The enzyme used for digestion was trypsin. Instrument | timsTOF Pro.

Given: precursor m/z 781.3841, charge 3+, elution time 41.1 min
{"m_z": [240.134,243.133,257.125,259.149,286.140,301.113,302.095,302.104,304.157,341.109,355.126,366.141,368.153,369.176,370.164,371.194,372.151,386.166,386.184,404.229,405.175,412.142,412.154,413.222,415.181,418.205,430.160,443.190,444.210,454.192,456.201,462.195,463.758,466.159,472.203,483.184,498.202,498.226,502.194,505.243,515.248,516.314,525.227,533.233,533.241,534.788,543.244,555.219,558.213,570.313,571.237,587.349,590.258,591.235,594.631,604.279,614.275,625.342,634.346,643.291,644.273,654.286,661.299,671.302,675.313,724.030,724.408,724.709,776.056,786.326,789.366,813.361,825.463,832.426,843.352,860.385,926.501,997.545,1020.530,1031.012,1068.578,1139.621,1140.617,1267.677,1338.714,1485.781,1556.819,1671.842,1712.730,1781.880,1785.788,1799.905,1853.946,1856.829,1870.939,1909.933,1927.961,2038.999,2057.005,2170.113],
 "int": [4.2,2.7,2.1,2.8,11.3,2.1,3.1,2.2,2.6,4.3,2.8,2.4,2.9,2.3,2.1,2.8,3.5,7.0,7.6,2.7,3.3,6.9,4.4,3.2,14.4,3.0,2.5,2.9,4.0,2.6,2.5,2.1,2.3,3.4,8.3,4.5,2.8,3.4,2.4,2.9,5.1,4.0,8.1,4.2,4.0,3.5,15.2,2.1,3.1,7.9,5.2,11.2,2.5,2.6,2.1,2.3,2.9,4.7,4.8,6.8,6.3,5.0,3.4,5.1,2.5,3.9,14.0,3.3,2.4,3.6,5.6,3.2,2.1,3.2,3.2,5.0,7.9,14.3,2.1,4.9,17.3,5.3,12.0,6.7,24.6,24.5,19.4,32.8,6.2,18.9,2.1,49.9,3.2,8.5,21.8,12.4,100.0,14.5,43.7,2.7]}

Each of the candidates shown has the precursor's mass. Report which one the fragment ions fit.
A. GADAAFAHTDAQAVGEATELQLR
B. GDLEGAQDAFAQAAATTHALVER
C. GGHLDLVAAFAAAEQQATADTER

B - GDLEGAQDAFAQAAATTHALVER.

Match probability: 0.99
Fragment annotation: 243.133 (internal LE); 257.125 (internal GAQ); 286.140 (b3+); 304.157 (y2+); 371.194 (internal LEGA); 372.151 (internal GAQD); 386.166 (internal EGAQ); 404.229 (y7-H2O++); 405.175 (internal DAFA); 415.181 (b4+); 444.210 (a5+); 454.192 (b5-H2O+); 462.195 (internal QDAF); 463.758 (y8++); 472.203 (b5+); 515.248 (a6+); 516.314 (y4+); 525.227 (b6-H2O+); 534.788 (y10++); 543.244 (b6+); 570.313 (y11++); 587.349 (y5+); 625.342 (y12-H2O++); 634.346 (y12++); 671.302 (b7+); 724.030 (y21+++); 724.408 (y6+); 786.326 (b8+); 825.463 (y7+); 926.501 (y8+); 997.545 (y9+); 1068.578 (y10+); 1139.621 (y11+); 1267.677 (y12+); 1338.714 (y13+); 1485.781 (y14+); 1556.819 (y15+); 1671.842 (y16+); 1781.880 (y17-H2O+); 1799.905 (y17+); 1870.939 (y18+); 1909.933 (y19-H2O+); 1927.961 (y19+); 2038.999 (b21+); 2057.005 (y20+); 2170.113 (y21+)